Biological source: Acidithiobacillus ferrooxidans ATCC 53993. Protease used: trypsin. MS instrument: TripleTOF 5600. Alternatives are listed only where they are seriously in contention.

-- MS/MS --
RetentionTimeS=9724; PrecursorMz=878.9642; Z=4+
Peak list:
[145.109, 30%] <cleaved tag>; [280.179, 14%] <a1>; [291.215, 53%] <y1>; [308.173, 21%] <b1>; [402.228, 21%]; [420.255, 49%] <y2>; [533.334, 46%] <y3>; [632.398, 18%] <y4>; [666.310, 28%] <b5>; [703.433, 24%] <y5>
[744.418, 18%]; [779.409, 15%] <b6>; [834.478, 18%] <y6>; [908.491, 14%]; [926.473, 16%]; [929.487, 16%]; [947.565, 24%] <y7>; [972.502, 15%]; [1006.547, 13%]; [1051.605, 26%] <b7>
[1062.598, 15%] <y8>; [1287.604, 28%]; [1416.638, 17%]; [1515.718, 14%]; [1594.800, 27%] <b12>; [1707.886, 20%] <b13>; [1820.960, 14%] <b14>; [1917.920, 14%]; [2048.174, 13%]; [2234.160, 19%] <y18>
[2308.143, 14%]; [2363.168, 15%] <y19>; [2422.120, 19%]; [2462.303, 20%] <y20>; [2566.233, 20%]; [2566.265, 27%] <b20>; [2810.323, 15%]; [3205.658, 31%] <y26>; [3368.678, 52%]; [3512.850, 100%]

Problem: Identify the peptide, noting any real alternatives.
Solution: [+144.1021]-YAGTEIK[+144.1021]VEGEELLVMREDDIMAVIEK[+144.1021]
Confidence: 99%